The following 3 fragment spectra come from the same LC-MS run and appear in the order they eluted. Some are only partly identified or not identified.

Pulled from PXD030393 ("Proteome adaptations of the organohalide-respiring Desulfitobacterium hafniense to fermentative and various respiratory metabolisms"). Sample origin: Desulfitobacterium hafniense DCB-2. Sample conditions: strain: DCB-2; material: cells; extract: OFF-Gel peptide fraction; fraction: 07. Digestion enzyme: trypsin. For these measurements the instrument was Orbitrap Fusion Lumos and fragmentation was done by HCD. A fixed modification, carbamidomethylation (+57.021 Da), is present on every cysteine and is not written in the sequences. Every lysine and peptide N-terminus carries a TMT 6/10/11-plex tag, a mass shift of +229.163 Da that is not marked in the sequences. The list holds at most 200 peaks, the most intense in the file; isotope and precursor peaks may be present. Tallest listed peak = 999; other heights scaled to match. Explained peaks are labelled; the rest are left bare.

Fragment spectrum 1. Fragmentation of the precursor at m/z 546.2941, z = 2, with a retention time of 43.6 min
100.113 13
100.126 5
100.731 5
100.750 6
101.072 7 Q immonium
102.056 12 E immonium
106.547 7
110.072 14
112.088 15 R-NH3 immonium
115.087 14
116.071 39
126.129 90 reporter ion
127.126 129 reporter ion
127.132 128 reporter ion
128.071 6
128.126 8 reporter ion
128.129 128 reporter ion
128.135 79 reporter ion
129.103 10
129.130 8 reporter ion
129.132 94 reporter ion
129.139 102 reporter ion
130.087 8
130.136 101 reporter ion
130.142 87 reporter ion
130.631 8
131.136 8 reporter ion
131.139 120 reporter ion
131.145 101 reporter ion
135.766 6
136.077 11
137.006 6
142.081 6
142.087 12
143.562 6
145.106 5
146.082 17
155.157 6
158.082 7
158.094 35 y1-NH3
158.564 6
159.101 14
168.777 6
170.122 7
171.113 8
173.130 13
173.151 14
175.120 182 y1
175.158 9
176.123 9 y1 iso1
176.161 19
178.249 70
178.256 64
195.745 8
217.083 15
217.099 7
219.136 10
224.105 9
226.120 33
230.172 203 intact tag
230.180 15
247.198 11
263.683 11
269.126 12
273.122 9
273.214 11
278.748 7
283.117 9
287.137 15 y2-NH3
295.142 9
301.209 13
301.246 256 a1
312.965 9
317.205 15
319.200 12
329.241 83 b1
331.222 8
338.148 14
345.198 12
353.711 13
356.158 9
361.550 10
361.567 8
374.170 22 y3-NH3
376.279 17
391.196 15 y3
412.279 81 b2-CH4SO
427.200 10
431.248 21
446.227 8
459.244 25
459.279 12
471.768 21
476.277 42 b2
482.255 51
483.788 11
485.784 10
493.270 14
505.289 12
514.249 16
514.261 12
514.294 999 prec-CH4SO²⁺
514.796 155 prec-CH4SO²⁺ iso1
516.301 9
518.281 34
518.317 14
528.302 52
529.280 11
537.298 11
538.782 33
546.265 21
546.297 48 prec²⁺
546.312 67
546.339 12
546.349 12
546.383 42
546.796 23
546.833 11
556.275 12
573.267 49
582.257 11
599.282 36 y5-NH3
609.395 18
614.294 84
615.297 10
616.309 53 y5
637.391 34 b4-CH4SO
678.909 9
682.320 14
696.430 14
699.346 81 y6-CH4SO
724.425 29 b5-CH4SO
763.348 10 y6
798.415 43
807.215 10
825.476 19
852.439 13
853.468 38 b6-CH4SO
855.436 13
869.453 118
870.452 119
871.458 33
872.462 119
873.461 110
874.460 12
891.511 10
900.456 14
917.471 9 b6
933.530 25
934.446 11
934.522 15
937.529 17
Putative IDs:
* VM[+15.9949]PQSER, low

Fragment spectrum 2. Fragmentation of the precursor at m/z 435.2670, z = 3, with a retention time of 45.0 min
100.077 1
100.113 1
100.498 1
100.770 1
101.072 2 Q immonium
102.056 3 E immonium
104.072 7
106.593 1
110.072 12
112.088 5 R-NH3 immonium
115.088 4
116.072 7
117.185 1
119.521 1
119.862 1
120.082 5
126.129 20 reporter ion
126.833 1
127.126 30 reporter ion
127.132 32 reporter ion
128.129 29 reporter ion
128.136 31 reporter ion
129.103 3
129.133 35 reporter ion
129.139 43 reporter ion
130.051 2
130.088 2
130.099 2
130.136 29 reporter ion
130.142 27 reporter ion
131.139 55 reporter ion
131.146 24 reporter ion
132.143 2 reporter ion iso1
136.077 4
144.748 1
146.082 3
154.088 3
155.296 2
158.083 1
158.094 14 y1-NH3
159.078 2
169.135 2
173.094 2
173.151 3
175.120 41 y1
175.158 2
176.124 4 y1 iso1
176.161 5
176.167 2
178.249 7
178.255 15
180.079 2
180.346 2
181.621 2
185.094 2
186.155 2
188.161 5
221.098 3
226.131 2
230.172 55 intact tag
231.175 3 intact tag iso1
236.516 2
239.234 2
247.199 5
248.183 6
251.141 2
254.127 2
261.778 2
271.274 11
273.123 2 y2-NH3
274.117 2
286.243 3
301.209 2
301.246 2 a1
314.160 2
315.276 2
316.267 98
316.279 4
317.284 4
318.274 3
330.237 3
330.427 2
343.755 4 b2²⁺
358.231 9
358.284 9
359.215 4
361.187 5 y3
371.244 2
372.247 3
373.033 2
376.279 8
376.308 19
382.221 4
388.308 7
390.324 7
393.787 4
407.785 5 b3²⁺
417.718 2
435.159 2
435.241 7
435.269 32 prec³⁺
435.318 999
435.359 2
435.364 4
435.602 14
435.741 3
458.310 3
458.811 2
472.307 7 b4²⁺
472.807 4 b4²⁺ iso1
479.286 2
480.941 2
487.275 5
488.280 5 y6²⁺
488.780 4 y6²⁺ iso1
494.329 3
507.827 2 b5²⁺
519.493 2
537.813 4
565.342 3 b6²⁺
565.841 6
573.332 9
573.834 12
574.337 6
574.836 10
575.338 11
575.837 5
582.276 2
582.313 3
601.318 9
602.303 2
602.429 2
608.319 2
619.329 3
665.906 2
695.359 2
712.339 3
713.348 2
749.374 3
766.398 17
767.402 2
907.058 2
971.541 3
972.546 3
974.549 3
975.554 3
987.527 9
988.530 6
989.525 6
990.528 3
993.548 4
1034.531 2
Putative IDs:
* VKQEADR, moderate

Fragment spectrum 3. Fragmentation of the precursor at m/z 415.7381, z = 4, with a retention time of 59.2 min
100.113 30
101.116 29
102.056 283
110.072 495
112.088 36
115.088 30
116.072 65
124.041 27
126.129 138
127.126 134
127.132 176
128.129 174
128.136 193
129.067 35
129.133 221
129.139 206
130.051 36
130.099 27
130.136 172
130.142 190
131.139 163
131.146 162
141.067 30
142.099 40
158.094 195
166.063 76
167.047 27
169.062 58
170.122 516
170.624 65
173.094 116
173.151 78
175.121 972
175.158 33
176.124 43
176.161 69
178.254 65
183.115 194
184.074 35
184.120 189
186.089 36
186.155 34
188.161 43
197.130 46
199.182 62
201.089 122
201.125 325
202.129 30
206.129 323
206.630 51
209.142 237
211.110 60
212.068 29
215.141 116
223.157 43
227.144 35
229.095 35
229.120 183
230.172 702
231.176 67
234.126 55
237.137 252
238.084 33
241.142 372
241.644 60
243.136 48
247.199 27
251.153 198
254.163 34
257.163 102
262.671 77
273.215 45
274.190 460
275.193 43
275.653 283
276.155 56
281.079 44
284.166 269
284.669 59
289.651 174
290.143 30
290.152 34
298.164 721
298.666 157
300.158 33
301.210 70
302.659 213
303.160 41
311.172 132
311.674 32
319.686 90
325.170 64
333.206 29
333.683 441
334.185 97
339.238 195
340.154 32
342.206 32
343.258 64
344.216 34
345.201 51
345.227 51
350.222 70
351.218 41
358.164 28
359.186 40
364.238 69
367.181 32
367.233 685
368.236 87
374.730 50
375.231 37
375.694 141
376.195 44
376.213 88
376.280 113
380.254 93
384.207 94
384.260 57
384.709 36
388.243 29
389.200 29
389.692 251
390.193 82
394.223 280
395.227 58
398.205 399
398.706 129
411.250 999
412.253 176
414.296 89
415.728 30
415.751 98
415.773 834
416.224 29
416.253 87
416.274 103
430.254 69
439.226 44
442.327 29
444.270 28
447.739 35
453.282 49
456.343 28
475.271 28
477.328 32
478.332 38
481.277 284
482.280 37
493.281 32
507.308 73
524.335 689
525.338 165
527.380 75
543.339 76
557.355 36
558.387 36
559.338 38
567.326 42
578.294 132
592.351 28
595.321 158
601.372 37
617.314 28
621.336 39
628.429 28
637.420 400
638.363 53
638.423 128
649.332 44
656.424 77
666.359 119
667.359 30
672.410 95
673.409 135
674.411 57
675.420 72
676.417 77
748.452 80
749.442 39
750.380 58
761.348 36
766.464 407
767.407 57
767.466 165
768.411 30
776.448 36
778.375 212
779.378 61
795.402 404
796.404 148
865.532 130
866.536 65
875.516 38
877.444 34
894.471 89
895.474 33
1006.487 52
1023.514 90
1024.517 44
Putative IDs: none found